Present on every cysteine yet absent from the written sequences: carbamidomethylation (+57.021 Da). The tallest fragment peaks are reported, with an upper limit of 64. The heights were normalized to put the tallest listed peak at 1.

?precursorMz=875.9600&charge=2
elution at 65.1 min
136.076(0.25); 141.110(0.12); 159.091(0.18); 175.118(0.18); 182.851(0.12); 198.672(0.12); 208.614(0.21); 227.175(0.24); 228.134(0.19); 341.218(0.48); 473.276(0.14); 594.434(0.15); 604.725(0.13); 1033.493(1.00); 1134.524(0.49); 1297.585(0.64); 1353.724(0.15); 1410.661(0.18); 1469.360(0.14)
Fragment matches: 175.118 y1, 1033.493 y8, 1134.524 y9, 1297.585 y10, 227.175 b2, 341.218 b3, 228.134 internal LN, 136.076 immonium Y
Leading candidate: ILNLYTPLNEFEER - highly likely
Mods: none | Monoisotopic mass: 1749.8938 Da | Intensity explained: 68% | Cleavages seen: 6 of 13 | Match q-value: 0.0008 | Taxon: Homo sapiens | Neutral mass: 1749.905 Da | Order not shown by the fragments: P7-E13

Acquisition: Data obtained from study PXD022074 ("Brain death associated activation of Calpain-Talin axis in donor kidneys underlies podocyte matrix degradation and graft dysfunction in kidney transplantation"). Derived from Homo sapiens. The peptides come from proteins digested with trypsin. The mass spectrometer was Q Exactive HF.